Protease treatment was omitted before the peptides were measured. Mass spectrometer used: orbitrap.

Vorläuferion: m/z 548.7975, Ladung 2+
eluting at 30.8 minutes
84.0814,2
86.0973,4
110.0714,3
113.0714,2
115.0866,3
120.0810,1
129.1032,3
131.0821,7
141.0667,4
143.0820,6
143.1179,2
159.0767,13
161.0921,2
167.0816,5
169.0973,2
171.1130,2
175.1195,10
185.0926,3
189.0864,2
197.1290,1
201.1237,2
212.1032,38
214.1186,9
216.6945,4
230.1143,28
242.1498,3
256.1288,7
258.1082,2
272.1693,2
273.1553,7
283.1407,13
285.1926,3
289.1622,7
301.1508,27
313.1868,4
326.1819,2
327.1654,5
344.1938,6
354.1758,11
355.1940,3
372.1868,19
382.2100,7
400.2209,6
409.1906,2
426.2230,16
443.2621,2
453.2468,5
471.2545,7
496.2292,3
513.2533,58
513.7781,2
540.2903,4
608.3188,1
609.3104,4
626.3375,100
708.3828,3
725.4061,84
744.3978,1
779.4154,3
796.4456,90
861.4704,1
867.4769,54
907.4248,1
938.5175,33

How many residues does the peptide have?
Peptide length = 11 residues.

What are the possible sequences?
{"ASAAAVLSHNR": "99%"}

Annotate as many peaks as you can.
  175.1195 y1 +R
  289.1622 y2 +N
  426.2230 y3 +H
  513.2533 y4 +S
  626.3375 y5 +L
  725.4061 y6 +V
  796.4456 y7 +A
  867.4769 y8 +A
  938.5175 y9 +A
  159.0767 b2 +AS
  230.1143 b3 +A
  301.1508 b4 +A
  372.1868 b5 +A
  471.2545 b6 +V
  409.1906 y3-17
  496.2292 y4-17
  609.3104 y5-17
  708.3828 y6-17
  779.4154 y7-17
  141.0667 b2-18
  212.1032 b3-18
  283.1407 b4-18
  354.1758 b5-18
  453.2468 b6-18
  131.0821 a2
  273.1553 a4
  344.1938 a5
  443.2621 a6
  115.0866 internal-AA-28
  143.0820 internal-AA
  143.1179 internal-AV-28
  171.1130 internal-AV
  201.1237 internal-LS
  214.1186 internal-AAA
  242.1498 internal-AAV
  313.1868 internal-AAAV
  86.0973 imm(L/I)
  110.0714 imm(H)